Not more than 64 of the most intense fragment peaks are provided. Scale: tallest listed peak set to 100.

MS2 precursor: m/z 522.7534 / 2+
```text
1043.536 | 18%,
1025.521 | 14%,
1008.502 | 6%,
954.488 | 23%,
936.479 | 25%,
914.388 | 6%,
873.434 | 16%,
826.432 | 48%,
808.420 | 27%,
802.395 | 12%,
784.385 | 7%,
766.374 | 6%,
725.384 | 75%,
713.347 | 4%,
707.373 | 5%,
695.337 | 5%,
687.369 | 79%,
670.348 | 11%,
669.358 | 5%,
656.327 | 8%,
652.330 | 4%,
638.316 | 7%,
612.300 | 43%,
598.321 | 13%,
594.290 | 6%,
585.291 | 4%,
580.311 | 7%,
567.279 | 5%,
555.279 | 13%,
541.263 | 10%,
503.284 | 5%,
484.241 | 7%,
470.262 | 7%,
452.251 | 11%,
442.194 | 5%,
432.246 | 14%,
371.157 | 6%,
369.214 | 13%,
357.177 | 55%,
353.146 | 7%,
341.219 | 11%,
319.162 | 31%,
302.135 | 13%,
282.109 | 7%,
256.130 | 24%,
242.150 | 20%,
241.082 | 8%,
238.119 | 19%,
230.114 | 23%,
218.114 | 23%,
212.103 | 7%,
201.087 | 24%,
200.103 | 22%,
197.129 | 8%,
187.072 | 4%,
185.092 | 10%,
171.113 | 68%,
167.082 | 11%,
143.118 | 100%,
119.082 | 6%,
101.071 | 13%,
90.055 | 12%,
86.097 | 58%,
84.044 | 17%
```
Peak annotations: [(171.11, "b(2) +GL"), (143.12, "a(2)"), (86.10, "Imm-L/I")]
Interpretation: GLDDGNINNI (confidence 30%)
Likely also present: GLADPSALTQA, 2+, precursor 522.27. Ions: y(1) 90.06, y(2) 218.11, b(3) 242.15, y(3) 319.16, b(4) 357.18, y(4) 432.25, y(5) 503.28, b(6) 541.26, b(7) 612.30, y(7) 687.37, b(8) 725.38, y(8) 802.40, b(9) 826.43, y(9) 873.43, b(10) 954.49

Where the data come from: The sample material stems from Homo sapiens. Sample details: run type: fraction series; strain: SK-N-MC expressing HLA-A*02:01; material: cells; health: Ewing sarcoma; treatment: untreated; extract: HLA class I peptides (bb7.2 immunoprecipitation); fraction: 6. Sample preparation did not include digestion with a protease. Instrument: Orbitrap Fusion.